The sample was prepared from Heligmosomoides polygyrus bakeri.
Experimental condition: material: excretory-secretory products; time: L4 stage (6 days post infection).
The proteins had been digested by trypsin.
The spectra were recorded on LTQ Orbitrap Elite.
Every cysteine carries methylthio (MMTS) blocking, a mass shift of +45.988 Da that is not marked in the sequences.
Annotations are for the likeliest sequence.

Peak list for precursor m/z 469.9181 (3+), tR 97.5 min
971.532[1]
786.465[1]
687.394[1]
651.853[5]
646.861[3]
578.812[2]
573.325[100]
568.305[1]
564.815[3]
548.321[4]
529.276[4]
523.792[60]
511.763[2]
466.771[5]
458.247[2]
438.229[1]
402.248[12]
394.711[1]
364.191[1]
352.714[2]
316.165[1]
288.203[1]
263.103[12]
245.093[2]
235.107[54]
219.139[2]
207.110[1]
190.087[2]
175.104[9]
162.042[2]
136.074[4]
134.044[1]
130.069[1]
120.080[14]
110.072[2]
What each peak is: imm. F at 120.080; imm. Y at 136.074; a2 at 235.107; b2-H2O at 245.093; b2 at 263.103; y2 at 288.203; y5²⁺ at 352.714; y6²⁺ at 402.248; y7²⁺ at 466.771; y8²⁺ at 523.792; y4 at 548.321; y9-NH3²⁺ at 564.815; y9²⁺ at 573.325; y10²⁺ at 646.861; y5-NH3 at 687.394; y6-NH3 at 786.465
Best candidate: DFVNEVRPYLR (very high)
Modifications: none
Error: +1.3 ppm
Backbone bonds with an ion: 8 of 10
Taxon: Heligmosomoides polygyrus
Precursor neutral mass: 1406.732 Da
Residues the ladder does not order: P8-Y9, L10-R11